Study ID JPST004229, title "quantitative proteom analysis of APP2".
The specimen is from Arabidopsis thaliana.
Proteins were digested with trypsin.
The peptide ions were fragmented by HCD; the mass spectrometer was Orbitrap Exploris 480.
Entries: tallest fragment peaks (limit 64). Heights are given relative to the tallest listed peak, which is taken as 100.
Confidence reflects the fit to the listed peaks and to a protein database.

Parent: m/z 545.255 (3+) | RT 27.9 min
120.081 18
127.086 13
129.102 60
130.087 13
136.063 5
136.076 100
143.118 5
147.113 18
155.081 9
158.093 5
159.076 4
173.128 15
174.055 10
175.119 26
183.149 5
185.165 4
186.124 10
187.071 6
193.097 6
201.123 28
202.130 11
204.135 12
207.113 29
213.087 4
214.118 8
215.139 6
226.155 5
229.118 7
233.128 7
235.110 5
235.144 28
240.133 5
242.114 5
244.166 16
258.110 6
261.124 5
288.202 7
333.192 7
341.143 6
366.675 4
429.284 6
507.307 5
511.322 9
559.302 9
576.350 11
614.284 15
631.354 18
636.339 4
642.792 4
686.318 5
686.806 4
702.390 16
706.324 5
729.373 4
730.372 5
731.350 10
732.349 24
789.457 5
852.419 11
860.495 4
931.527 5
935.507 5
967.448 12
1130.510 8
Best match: YVSGPYDSEEGFKR
Confidence in the match: near certain, 99%
PTMs: none
Formula: C73H104N18O25
Intensity explained: 34%
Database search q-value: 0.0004
Order taken from the database: Y1-V2, S8-E9, G11-K13
Peak labels: 136.076 imm. Y | 235.144 a2 | 175.119 y1 | 120.081 imm. F | 614.284 y10^2 | 967.448 y8 | 852.419 y7 | 1130.510 y9 | 333.192 GFK internal | 686.318 y12^2 | 507.307 y4 | 158.093 y1-NH3 | 242.114 SGP internal | 642.792 y11^2 | 636.339 y5